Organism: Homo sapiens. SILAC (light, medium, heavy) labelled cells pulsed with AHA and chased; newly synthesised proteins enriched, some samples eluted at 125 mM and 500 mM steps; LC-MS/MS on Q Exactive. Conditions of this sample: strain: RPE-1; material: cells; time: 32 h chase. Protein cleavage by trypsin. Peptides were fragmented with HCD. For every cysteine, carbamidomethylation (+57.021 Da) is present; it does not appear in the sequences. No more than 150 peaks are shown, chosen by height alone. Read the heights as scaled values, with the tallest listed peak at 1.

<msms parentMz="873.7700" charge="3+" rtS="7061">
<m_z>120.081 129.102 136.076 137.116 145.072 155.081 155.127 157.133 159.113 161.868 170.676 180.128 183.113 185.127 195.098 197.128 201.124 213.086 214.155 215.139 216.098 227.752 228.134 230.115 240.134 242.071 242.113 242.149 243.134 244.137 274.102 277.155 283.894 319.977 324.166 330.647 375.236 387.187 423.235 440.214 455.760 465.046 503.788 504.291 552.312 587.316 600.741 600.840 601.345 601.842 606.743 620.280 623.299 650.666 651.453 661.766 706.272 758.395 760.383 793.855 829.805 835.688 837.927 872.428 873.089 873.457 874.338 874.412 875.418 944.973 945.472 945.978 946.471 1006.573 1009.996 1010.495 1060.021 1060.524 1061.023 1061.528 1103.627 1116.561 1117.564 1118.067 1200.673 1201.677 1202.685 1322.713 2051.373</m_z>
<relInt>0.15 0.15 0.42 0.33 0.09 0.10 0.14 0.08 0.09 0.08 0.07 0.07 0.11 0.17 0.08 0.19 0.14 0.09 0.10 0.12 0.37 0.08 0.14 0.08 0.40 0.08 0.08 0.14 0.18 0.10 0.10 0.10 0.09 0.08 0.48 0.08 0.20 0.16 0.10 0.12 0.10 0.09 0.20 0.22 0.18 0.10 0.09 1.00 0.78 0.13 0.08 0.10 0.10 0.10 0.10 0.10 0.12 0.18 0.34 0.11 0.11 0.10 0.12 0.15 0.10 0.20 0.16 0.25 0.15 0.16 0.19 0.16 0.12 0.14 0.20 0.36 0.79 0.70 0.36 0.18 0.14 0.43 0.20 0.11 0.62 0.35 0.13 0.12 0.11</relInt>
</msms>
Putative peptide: GSLEITESQSADAEPPPPPKPDLSR as its M+1 isotope (prob. 90%)
Chemical formula: C112H180N30O42; Monoisotopic mass: 2617.2871 Da; Backbone bonds with an ion: 9 of 24; From protein: Palmitoyltransferase ZDHHC5 (ZDHHC5, Q9C0B5); Location: 298-322; Taxon: Homo sapiens; Observed mass: 2618.288 Da (M+1 peak)
Peak labels:
600.840	y11(2+)
1060.021	y20(2+)
601.345	y11(2+)+i
1060.524	y20(2+)+i
1200.673	y11
1116.561	y21(2+)
240.134	b3-H2O
1061.023	y20(2+)+2i
1201.677	y11+i
504.291	y9(2+)+i
503.788	y9(2+)
375.236	y3
945.472	y18(2+)+i
1061.528	y20(2+)+3i
552.312	y10(2+)
758.395	y14(2+)
387.187	b4
945.978	y18(2+)+2i
944.973	y18(2+)
1006.573	y9
1103.627	y10
1202.685	y11+2i
601.842	y11(2+)+2i
274.102	int. SAD
587.316	y5